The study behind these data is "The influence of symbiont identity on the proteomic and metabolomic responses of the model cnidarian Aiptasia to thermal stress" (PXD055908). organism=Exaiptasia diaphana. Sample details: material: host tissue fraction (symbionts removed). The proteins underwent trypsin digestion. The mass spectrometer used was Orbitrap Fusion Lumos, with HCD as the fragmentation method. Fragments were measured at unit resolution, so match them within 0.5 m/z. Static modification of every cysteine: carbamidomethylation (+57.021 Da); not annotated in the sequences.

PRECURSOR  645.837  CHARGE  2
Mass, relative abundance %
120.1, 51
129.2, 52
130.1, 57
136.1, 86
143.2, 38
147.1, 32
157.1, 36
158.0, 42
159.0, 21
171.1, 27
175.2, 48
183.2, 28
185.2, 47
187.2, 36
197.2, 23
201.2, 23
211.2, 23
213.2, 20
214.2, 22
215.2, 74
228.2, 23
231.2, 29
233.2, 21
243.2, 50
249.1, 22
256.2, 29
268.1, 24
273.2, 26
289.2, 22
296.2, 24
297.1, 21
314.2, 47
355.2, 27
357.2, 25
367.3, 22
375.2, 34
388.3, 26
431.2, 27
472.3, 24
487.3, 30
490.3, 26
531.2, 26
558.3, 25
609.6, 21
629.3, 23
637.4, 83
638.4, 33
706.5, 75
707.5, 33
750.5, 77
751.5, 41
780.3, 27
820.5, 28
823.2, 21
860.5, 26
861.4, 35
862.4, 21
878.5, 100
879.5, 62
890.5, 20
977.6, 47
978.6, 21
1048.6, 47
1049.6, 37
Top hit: ELAVQIFDEAR
Estimated confidence: secure, 99%
Modified residues: none
Explained intensity: 45%
Protein match: RNA helicase (A0A913X5I6)
Position in protein: 293-303
Neutral mass: 1289.659 Da
Assignments:
ion	m/z
immonium F	120.1
y1-H2O	157.1
y1	175.2
a2	215.2
y2-H2O	228.2
b2	243.2
b3-H2O	296.2
b3	314.2
y3-H2O	357.2
y3	375.2
y4-H2O	472.3
y4	490.3
y5	637.4
y5 iso1	638.4
y6	750.5
y6 iso1	751.5
y7-H2O	860.5
y7	878.5
y7 iso1	879.5
y8	977.6
y8 iso1	978.6
y9	1048.6
y9 iso1	1049.6